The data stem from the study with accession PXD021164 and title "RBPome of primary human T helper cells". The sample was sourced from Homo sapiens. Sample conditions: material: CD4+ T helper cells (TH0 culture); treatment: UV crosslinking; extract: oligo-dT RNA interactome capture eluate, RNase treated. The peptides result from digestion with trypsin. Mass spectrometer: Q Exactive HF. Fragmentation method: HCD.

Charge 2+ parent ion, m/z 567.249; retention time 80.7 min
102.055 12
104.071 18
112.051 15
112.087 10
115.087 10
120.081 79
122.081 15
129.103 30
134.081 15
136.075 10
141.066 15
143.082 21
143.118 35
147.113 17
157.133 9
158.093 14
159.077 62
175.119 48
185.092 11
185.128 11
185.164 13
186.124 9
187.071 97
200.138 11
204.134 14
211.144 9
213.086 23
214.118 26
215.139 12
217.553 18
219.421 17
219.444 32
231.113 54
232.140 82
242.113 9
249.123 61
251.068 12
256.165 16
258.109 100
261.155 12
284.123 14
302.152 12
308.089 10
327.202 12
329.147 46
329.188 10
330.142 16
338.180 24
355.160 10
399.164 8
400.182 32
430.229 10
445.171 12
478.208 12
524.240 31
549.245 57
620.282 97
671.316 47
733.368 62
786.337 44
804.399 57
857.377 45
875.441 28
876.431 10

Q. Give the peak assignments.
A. {"y1 +R": 175.119, "y2 +Y": 338.180, "y3 +E[+57.0215]": 524.240, "y4 +F": 671.316, "y5 +D": 786.337, "y6 +A": 857.377, "y1-NH3": 158.093, "b3-H2O": 330.142, "b4-H2O": 445.171, "a1": 102.055, "a2": 249.123, "imm R-NH3": 112.087, "imm F": 120.081, "imm Y": 136.075}

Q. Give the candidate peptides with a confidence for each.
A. EFADFE[+57.0215]YR
ID confidence: 90%

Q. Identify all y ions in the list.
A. y1, y2, y3, y4, y5 and y6.

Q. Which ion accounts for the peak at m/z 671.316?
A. The m/z 671.316 peak is y4, meaning the last 4 residues (FEYR), charge 1+.